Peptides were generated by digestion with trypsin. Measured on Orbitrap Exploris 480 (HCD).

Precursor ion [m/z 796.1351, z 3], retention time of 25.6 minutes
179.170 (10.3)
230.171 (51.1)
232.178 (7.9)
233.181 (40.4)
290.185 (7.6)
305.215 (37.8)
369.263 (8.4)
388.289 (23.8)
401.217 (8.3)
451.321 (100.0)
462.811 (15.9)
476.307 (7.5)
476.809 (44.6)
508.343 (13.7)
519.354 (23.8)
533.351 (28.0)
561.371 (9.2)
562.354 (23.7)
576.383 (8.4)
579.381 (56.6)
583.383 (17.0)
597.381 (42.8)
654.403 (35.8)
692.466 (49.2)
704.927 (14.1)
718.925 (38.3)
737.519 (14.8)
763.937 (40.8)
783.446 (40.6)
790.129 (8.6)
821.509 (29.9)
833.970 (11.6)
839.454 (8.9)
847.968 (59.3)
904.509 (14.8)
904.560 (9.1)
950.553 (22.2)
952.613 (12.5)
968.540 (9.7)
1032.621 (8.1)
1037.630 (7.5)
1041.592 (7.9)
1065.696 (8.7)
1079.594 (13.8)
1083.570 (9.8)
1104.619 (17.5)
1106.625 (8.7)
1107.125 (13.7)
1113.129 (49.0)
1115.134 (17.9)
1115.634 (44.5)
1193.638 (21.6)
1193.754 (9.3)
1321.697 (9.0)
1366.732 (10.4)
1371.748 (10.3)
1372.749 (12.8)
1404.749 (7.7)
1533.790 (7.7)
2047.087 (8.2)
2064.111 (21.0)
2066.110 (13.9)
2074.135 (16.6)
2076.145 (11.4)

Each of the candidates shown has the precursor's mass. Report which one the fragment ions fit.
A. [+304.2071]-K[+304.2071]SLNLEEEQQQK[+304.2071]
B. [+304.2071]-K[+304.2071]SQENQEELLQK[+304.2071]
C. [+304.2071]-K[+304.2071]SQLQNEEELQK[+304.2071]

C
b and y ions with a match: 6 for A, 10 for B and 22 for C.

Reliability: 0.99
Ion assignments: y1 451.321 | b9++ 847.968 | y2 579.381 | y3 692.466 | b3++ 476.809 | b5++ 597.381 | b8++ 783.446 | b7++ 718.925 | whole tag 305.215 | b6++ 654.403 | y4 821.509 | b4++ 533.351 | y2-NH3 562.354 | y5 950.553 | y7 1193.638 | b10++ 904.509 | b1 737.519 | y6 1079.594 | b3 952.613 | b11++ 968.540 | b5 1193.754 | y2-H2O 561.371 | y8 1321.697 | b9-NH3++ 839.454 | b4 1065.696 | p-H2O+++ 790.129 | b1++ 369.263